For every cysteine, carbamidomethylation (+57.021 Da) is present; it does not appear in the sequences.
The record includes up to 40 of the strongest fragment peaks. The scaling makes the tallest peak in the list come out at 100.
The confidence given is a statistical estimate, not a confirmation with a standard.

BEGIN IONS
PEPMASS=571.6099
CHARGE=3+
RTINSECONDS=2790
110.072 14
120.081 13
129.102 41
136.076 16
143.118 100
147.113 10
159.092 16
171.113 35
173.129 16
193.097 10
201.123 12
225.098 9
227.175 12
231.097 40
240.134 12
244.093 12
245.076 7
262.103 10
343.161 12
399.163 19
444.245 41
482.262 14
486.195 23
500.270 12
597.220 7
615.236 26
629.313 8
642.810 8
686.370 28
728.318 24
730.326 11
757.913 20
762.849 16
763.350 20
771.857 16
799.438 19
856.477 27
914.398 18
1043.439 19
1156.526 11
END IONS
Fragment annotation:
- y2 +QD, 262.103
- y3 +H, 399.163
- y4 +S, 486.195
- y5 +E, 615.236
- y6 +L, 728.318
- y7 +W, 914.398
- y8 +E, 1043.439
- y9 +I, 1156.526
- y10^2 +K, 642.810
- y12^2 +EE, 771.857
- b2 +AV, 171.113
- y2-H2O, 244.093
- y2-NH3, 245.076
- y5-H2O, 597.220
- y12-H2O^2, 762.849
- y12-NH3^2, 763.350
- a2, 143.118
- int(SH), 225.098
- int(EEKI), 500.270
- immonium H, 110.072
- immonium W, 159.092
Suggested sequence: AVEEKIEWLESHQD [confident]
Formula: C75H113N19O27
Calculated mass: 1711.8053 Da
Precursor error: +1.5 ppm
Share of listed intensity explained: 54%
From protein: Endoplasmic reticulum chaperone BiP (HSPA5, P11021)
Position in protein: 597-610
Protein's organism: Homo sapiens

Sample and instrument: The analysed material came from Homo sapiens. Fragmentation: HCD.